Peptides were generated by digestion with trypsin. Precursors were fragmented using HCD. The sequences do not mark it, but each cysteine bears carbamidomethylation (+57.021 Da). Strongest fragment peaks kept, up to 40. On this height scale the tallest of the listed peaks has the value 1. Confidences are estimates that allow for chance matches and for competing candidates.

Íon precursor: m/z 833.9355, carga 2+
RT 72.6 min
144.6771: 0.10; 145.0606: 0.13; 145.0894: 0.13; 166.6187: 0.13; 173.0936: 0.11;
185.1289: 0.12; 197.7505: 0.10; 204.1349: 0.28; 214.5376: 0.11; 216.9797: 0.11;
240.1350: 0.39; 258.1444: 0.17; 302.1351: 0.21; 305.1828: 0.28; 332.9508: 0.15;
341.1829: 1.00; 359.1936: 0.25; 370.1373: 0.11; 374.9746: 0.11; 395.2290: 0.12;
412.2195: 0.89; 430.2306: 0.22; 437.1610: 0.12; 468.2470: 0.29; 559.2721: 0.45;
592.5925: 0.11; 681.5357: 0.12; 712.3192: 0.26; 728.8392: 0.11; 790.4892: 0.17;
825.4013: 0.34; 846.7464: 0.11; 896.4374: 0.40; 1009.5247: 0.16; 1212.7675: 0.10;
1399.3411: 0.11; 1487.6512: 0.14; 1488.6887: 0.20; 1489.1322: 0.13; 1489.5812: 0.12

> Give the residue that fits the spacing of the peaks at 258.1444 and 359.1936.
Taking the difference yields 101.0492, in agreement with threonine (T), residue mass 101.0477.

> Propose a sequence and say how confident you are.
(carb)-TITAEVLAIDEYTGK (prob. 99%)

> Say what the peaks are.
* 145.0606 = b1
* 173.0936 = int(TA)
* 185.1289 = int(LA)
* 204.1349 = y2
* 240.1350 = b2-H2O
* 258.1444 = b2
* 302.1351 = int(TAE)
* 305.1828 = y3
* 341.1829 = b3-H2O
* 359.1936 = b3
* 412.2195 = b4-H2O
* 430.2306 = b4
* 468.2470 = y4
* 559.2721 = b5
* 712.3192 = y6
* 825.4013 = y7
* 896.4374 = y8
* 1009.5247 = y9

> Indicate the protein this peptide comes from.
Desmoglein-3 (DSG3, P32926), residues 461 to 475.